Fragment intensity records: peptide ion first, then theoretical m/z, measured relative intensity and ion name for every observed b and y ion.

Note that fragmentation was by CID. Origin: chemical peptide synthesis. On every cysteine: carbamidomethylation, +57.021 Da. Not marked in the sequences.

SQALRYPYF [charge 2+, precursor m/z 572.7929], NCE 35
166.086 <150> = y1;
216.098 <390> = b2;
278.664 <310> = b5²⁺;
287.135 <250> = b3;
329.150 <70> = y2;
360.195 <30> = b6²⁺;
400.219 <270> = b4;
408.722 <200> = b7²⁺;
426.202 <519> = y3;
429.729 <40> = y6²⁺;
465.248 <60> = y7²⁺;
490.253 <999> = b8²⁺;
529.277 <80> = y8²⁺;
556.320 <609> = b5;
589.266 <360> = y4;
719.383 <619> = b6;
745.367 <240> = y5;
816.436 <70> = b7;
858.451 <360> = y6;
929.488 <959> = y7;
979.500 <609> = b8

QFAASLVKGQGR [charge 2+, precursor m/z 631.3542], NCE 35
232.140 <70> = y2;
276.134 <100> = b2;
322.696 <10> = y6²⁺;
347.171 <180> = b3;
360.199 <50> = y3;
379.238 <30> = y7²⁺;
417.220 <999> = y4;
418.208 <180> = b4;
422.754 <110> = y8²⁺;
458.272 <90> = y9²⁺;
493.791 <420> = y10²⁺;
505.241 <40> = b5;
515.788 <50> = b10²⁺;
544.298 <30> = b11²⁺;
545.315 <819> = y5;
567.325 <230> = y11²⁺;
618.325 <100> = b6;
644.384 <639> = y6;
717.393 <150> = b7;
757.468 <420> = y7;
844.500 <569> = y8;
845.488 <280> = b8;
902.509 <30> = b9;
915.537 <370> = y9;
986.574 <470> = y10;
1030.568 <40> = b10;
1087.589 <30> = b11;
1133.643 <30> = y11

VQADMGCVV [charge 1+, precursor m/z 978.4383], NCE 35
377.185 <10> = y3;
414.198 <20> = b4;
545.239 <50> = b5;
565.247 <70> = y5;
602.260 <50> = b6;
680.274 <50> = y6;
751.311 <130> = y7;
762.291 <250> = b7;
861.359 <999> = b8;
879.370 <30> = y8